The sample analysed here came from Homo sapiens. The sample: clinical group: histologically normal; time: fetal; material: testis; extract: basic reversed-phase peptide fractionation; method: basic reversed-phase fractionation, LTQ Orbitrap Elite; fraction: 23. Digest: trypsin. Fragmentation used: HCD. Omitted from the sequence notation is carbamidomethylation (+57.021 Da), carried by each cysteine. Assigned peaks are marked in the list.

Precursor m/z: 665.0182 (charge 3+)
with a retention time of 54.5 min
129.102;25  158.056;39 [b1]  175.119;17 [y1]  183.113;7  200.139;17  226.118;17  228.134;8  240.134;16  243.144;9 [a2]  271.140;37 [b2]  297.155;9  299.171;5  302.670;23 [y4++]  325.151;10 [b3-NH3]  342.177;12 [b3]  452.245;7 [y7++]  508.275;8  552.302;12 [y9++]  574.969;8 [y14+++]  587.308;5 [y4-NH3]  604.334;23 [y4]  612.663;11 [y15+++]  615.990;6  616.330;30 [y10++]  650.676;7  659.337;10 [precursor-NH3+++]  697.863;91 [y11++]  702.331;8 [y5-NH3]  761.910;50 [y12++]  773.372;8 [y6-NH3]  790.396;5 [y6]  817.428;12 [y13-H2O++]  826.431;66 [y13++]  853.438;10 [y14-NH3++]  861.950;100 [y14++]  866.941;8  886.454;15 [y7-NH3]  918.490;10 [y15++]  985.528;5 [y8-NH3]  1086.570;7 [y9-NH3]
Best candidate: [Carbamyl]-NLAEKYQTVIADICRR
Match confidence: high
Elemental formula: C84H141N27O27S
Mass error: +5.9 ppm
Species: Homo sapiens
Order not shown by the fragments: T8-V9, A11-D12, I13-R15